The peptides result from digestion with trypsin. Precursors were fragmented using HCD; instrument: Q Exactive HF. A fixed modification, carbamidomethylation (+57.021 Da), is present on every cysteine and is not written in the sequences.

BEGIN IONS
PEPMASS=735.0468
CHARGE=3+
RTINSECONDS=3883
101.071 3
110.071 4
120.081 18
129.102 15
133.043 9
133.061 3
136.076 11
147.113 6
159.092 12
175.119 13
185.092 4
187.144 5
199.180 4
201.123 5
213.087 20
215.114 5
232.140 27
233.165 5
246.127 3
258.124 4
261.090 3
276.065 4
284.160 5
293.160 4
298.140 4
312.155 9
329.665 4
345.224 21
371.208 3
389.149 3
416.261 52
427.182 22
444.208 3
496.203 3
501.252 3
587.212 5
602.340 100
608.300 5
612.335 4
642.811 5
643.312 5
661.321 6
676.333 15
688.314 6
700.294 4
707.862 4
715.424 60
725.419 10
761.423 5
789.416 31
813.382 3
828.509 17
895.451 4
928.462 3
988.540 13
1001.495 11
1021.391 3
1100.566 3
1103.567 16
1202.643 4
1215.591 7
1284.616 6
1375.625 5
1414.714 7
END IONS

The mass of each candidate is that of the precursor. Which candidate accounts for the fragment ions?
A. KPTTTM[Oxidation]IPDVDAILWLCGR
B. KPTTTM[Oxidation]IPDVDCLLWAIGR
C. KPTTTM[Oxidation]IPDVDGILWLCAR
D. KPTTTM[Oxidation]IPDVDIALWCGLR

Answer B: KPTTTM[Oxidation]IPDVDCLLWAIGR. Compare the matched b and y ions: 14 for A, 21 for B, 13 for C and 14 for D.

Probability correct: 99%
Peaks accounted for:
m/z 175.119: y1
m/z 232.140: y2
m/z 345.224: y3
m/z 416.261: y4
m/z 602.340: y5
m/z 715.424: y6
m/z 828.509: y7
m/z 988.540: y8
m/z 1103.567: y9
m/z 1202.643: y10
m/z 1414.714: y12
m/z 707.862: y12++
m/z 676.333: b6
m/z 789.416: b7
m/z 1001.495: b9
m/z 501.252: b9++
m/z 1100.566: b10
m/z 1215.591: b11
m/z 608.300: b11++
m/z 1375.625: b12
m/z 688.314: b12++
m/z 215.114: y2-NH3
m/z 293.160: y5-NH3++
m/z 612.335: b6-CH4SO
m/z 329.665: b6-H2O++
m/z 725.419: b7-CH4SO
m/z 761.423: a7
m/z 185.092: internal PD-CO
m/z 213.087: internal PD
m/z 258.124: internal WA
m/z 276.065: internal DC
m/z 312.155: internal PDV
m/z 371.208: internal LWA
m/z 389.149: internal DCL
m/z 427.182: internal PDVD
m/z 587.212: internal PDVDC
m/z 661.321: internal PTTTM[Oxidation]I
m/z 700.294: internal PDVDCL
m/z 133.043: Imm-C(cam)
m/z 159.092: Imm-W